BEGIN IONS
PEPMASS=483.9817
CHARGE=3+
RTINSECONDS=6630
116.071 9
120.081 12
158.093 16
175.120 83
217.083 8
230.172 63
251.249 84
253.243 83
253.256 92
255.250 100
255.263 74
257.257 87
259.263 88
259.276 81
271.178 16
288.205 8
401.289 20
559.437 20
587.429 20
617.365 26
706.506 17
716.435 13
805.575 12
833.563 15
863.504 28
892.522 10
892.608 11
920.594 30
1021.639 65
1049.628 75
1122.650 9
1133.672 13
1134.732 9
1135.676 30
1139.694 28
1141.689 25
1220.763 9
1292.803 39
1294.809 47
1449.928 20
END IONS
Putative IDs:
1. [+229.1629]-K[+229.1629]FVSEILR (firm)
Chemical formula: C62[13C]8H118N14[15N]2O16
Calculated monoisotopic mass: 1448.9121 Da
Explained intensity: 29%
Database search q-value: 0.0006
Protein match: V-type proton ATPase subunit a (MGAL_10B027985, A0A8B6DAR5)
Residues: 51-58
Protein's organism: Mytilus galloprovincialis
Neutral mass: 1448.923 Da
Labelled peaks: 175.120 = y1, 230.172 = tag ion, 920.594 = b4, 863.504 = y7, 617.365 = y5, 587.429 = b1, 559.437 = a1, 1449.928 = prec, 401.289 = y3, 706.506 = a2, 271.178 = y2-NH3, 158.093 = y1-NH3, 833.563 = b3, 716.435 = y6, 805.575 = a3, 120.081 = F immonium, 892.608 = a4, 288.205 = y2

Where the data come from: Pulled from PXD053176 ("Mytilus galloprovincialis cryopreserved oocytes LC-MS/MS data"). The material is from Mytilus galloprovincialis. Conditions of this sample: material: oocytes; multiplexed conditions: seawater control, DMSO 1.5 M, ethylene glycol 1.5 M, each cryoprotectant with flash freezing or monitored slow freezing; fraction: 8. Proteolytic enzyme: trypsin. Instrument used: LTQ Orbitrap Elite.